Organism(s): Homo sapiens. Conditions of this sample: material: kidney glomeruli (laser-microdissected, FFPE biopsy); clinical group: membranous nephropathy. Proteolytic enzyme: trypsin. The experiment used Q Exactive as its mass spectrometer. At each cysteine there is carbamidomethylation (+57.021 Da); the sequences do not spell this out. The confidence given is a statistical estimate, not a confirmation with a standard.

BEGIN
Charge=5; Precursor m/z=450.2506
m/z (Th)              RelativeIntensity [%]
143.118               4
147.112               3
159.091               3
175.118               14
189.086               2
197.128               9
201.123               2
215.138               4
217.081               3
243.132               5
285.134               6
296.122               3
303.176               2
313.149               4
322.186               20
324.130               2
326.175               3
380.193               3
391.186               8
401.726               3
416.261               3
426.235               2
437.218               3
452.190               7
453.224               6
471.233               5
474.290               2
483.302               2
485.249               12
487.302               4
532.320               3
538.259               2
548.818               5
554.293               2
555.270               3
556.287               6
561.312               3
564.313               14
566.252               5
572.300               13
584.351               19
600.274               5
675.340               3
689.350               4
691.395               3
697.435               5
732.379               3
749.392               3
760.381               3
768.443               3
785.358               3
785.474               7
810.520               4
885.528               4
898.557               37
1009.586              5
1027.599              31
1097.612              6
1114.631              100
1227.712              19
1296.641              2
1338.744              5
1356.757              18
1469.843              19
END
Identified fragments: 175.118 = y1; 487.302 = y4; 584.351 = y5; 697.435 = y6; 810.520 = y7; 474.290 = y8 2+; 243.132 = b2; 437.218 = b4; 566.252 = b5; 215.138 = a2; 538.259 = a5
First choice: LEGHELPNELPAHLLPPSKR (prob. 0.90)
Chemical formula: C101H163N29O29
Calculated monoisotopic mass: 2246.2172 Da
Precursor error: -0.2 ppm
Matched intensity: 13%
Cleavages seen: 9 of 19
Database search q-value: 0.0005
Species: Homo sapiens
Order not shown by the fragments: L1-E2, G3-H4, L6-A12, P17-K19